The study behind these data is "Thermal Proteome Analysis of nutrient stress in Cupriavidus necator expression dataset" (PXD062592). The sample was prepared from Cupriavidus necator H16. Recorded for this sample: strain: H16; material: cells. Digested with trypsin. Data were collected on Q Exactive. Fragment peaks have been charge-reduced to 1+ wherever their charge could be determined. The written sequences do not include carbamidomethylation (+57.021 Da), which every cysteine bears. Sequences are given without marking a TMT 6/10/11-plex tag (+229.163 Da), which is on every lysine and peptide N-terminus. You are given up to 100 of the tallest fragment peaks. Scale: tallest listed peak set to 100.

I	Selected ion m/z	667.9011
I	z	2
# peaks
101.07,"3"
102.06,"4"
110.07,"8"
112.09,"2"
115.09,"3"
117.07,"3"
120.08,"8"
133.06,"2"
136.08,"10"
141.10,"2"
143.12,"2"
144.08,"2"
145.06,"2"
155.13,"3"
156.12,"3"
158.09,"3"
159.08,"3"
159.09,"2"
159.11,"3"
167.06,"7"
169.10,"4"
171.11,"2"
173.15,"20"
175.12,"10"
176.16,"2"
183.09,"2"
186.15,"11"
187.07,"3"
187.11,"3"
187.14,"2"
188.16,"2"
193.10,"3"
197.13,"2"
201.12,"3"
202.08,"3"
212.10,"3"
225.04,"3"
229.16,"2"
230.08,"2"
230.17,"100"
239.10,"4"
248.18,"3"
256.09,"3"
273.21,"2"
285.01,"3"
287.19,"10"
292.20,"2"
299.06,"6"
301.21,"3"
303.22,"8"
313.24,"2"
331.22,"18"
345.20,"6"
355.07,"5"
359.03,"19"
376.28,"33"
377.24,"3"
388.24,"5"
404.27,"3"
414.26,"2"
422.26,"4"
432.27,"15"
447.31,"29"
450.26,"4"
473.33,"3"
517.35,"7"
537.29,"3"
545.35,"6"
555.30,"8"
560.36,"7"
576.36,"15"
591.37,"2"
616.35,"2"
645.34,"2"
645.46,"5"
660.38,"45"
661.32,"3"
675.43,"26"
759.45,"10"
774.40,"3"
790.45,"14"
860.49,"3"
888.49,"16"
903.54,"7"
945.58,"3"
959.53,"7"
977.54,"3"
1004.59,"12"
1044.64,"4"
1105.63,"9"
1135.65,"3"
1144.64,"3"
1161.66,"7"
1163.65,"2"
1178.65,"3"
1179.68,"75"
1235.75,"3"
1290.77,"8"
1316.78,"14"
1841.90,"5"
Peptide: TTIDVEAK, high
Mods: only the fixed ones | Monoisotopic mass: 1333.7859 Da | Precursor mass error: +1.3 ppm | Share of listed intensity explained: 48% | Backbone bonds with an ion: 7 of 7 | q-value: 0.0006 | Protein match: Sec-independent protein translocase protein TatA (tatA, Q0K698) | Neutral mass: 1333.788 Da | Cleavage: one end was not made by the enzyme | Order not fixed by the main ion series: none
Peak assignments: imm(E) 102.06; intact tag 230.17; a1 303.22; b1 331.22; y1 376.28; a2 404.27; b2-H2O 414.26; b2 432.27; y2 447.31; a3 517.35; b3 545.35; y3 576.36; b4 660.38; y4 675.43; b5 759.45; y5 790.45; a6 860.49; b6 888.49; y6 903.54; b7 959.53; y7 1004.59